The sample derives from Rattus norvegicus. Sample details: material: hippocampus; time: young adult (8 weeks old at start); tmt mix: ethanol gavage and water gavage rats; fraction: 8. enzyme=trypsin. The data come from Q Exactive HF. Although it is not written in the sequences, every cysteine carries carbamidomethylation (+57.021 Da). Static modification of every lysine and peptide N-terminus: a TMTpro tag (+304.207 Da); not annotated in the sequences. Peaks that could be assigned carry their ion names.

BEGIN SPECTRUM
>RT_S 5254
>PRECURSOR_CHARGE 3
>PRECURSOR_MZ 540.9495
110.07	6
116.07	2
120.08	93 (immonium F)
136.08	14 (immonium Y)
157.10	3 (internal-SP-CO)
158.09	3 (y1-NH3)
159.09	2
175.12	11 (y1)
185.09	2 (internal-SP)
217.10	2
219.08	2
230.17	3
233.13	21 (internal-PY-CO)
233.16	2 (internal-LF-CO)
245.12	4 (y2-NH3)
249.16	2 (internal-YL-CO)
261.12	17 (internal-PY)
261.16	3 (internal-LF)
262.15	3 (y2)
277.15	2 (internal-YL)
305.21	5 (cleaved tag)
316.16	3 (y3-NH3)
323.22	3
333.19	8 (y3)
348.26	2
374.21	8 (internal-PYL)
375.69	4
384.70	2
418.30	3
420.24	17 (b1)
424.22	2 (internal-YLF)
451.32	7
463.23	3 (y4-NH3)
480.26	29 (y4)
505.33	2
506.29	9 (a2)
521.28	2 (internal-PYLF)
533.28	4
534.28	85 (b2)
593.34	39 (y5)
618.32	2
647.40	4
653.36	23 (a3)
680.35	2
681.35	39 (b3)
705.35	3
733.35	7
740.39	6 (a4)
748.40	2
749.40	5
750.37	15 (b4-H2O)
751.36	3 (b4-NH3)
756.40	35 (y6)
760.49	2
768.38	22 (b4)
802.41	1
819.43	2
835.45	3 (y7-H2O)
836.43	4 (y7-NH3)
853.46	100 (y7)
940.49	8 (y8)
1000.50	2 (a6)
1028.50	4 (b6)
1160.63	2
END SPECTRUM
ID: DNFSPYLFASR
Assignment confidence: high
Modified residues: only the fixed ones
Elemental formula: C69[13C]7H110N16[15N]2O21
Theoretical neutral mass: 1619.8268 Da
Error: -0.1 ppm
Intensity explained: 90%
Cleavages seen: 10 of 10
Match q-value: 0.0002
From protein: Phospholipid phosphatase related 2 (Plppr2, F1LR33)
Location: 438-448